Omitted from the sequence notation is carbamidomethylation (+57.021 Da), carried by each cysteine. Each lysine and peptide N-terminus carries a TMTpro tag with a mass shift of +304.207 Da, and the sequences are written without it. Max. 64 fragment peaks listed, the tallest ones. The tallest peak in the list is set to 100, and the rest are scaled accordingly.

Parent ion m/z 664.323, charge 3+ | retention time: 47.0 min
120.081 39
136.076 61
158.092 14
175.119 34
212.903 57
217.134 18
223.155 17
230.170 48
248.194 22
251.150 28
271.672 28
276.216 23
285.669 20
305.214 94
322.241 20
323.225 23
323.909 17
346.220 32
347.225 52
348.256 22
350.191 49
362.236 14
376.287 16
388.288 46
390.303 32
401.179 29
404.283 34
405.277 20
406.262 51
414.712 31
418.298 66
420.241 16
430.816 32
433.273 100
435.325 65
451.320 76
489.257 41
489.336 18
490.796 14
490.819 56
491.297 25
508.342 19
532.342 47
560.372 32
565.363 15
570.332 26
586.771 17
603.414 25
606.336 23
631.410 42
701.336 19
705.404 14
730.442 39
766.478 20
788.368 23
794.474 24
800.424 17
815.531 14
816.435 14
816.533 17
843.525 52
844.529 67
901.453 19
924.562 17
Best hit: QHEEFDLSPDQWR
Match confidence: firm
Runners-up: none found
Modified residues: only the fixed ones; Formula: C82[13C]7H128N22[15N]2O28; Theoretical neutral mass: 1989.9505 Da; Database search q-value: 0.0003; Source protein: Telomerase-binding protein EST1A (Smg6, A6HGP2); Location: 877-889; Neutral mass: 1989.947 Da
Fragment ions: 433.273 [b1], 305.214 [tag ion], 350.191 [b3++], 489.257 [y3], 120.081 [immonium F], 175.119 [y1], 414.712 [b4++], 570.332 [b2], 788.368 [y6], 285.669 [b2++], 405.277 [a1], 901.453 [y7], 701.336 [y5], 158.092 [y1-NH3]

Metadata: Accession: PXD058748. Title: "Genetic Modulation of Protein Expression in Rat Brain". The analysed material came from Rattus norvegicus. Experimental condition: material: whole brain. Peptides were generated by digestion with trypsin. Peptides were fragmented with HCD and the spectra were recorded on Orbitrap Fusion.